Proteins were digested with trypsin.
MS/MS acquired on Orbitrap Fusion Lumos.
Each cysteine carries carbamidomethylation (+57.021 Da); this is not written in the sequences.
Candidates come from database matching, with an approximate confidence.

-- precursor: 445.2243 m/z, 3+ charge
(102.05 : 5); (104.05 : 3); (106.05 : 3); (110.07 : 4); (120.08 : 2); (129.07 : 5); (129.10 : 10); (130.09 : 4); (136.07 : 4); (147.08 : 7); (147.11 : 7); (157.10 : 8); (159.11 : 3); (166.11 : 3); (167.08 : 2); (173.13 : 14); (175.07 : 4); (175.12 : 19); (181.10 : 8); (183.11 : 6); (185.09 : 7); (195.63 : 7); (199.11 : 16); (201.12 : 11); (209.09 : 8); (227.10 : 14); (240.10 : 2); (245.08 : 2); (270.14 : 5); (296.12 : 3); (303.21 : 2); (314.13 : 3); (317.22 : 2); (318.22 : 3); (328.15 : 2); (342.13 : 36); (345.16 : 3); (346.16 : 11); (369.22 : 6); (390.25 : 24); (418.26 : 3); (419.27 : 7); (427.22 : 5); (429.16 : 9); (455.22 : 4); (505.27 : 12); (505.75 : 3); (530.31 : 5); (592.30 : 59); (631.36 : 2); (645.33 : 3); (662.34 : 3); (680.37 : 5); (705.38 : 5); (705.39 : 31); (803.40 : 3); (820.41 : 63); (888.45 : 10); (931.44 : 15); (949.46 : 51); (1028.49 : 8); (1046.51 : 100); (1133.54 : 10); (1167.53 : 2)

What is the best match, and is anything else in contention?
ISSPEDISDSKR
Assignment confidence: high, 99%

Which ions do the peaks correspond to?
102.05 (imm E); 147.08 (internal SS-CO); 157.10 (internal SP-CO); 167.08 (internal SP-H2O); 173.13 (a2); 175.07 (internal SS); 175.12 (y1); 183.11 (b2-H2O); 185.09 (internal SP); 195.63 (y3++); 199.11 (internal PE-CO); 201.12 (b2); 209.09 (internal PE-H2O); 227.10 (internal PE); 245.08 (internal ED); 270.14 (b3-H2O); 296.12 (internal SPE-H2O); 303.21 (y2); 314.13 (internal SPE); 342.13 (internal PED); 390.25 (y3); 429.16 (internal SPED); 455.22 (internal PEDI); 505.27 (y4); 592.30 (y5); 705.39 (y6); 820.41 (y7); 931.44 (y8-H2O); 949.46 (y8); 1028.49 (y9-H2O); 1046.51 (y9); 1133.54 (y10)

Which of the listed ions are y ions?
y1, y2, y3, y4, y5, y6, y7, y8, y9 and y10.